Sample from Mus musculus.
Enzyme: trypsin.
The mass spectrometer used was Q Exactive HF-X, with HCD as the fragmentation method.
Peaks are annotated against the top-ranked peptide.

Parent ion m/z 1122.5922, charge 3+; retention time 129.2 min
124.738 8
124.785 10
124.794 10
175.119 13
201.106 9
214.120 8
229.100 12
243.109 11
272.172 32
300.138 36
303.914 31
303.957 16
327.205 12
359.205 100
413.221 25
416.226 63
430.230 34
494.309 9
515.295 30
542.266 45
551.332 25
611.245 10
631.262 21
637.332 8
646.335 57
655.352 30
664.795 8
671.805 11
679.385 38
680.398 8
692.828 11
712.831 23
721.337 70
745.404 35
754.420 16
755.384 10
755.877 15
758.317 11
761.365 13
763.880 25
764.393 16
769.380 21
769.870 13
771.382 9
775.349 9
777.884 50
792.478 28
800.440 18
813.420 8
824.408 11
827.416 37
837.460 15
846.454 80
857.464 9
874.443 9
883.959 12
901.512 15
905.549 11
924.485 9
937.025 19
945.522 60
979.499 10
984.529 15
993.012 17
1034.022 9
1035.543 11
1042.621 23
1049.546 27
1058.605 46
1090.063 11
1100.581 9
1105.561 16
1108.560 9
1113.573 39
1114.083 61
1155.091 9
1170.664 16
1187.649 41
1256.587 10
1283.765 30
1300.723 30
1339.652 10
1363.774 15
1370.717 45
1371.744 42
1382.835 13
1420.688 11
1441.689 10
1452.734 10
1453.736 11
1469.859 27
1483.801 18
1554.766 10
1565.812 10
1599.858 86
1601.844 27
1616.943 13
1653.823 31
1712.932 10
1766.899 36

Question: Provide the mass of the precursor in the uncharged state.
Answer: 3364.755 Da [(m/z − 1.00728) × 3].

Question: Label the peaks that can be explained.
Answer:
m/z 175.119: y1+
m/z 201.106: int PM-CO
m/z 214.120: b2+
m/z 229.100: int PM
m/z 243.109: int NQ
m/z 272.172: y2+
m/z 300.138: int PMA
m/z 327.205: b3+
m/z 359.205: y3+
m/z 413.221: int LPMA
m/z 416.226: y4+
m/z 515.295: y5+
m/z 542.266: int PMALE
m/z 646.335: y6+
m/z 655.352: int PMALEL
m/z 692.828: b12++
m/z 712.831: b13-NH3++
m/z 721.337: b13++
m/z 745.404: y7+
m/z 769.380: b14-NH3++
m/z 777.884: b14++
m/z 800.440: y15++
m/z 827.416: b15++
m/z 846.454: y8+
m/z 883.959: b16++
m/z 945.522: y9+
m/z 979.499: b9+
m/z 1058.605: y10+
m/z 1090.063: b20++
m/z 1187.649: y11+
m/z 1256.587: b11+
m/z 1300.723: y12+
m/z 1370.717: y25++
m/z 1441.689: b13+
m/z 1554.766: b14+
m/z 1599.858: y15+
m/z 1653.823: b15+
m/z 1712.932: y16+
m/z 1766.899: b16+

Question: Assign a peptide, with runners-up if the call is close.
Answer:
1) VNLIGEHTDYNQGLVLPMALELVTVMVGSPR 99%

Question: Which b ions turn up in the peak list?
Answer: b2, b3, b9, b11, b12, b13, b14, b15, b16 and b20.

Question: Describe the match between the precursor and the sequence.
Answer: The error is +0.7 ppm, given a calculated m/z of 1122.5914.

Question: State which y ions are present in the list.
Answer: y1, y2, y3, y4, y5, y6, y7, y8, y9, y10, y11, y12, y15, y16 and y25.

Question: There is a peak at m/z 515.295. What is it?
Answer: Identity of m/z 515.295: y5+ - the last 5 residues (VGSPR), charge 1+.